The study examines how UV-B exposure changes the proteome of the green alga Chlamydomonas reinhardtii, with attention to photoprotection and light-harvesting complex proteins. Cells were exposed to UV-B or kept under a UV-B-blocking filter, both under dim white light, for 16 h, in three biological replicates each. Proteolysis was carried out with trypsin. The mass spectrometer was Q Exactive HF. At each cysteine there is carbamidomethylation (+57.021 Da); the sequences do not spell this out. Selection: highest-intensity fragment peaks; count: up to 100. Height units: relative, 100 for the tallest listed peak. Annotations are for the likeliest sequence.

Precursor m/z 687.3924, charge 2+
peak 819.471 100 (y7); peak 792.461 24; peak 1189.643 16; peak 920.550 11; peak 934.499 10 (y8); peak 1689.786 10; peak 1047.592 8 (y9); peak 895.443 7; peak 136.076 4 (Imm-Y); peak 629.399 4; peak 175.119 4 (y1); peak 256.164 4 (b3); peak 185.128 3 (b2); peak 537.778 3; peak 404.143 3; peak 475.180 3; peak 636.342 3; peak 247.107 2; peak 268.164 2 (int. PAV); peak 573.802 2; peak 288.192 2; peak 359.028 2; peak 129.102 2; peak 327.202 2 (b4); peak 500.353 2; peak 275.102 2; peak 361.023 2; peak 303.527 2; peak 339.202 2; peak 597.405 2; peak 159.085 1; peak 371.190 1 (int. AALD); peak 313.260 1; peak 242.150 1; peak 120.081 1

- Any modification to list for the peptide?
  No modification to report.

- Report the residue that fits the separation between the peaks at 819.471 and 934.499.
  The gap equals 115.028 and corresponds to aspartate (D), which has a residue mass of 115.027.

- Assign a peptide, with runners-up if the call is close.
  1) IAAALDPAVYTLR (confidence 0.99)

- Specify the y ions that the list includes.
  y1, y7, y8 and y9.

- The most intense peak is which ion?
  You are looking at y7 at m/z 819.471, which corresponds to the last 7 residues (PAVYTLR), charge 1+.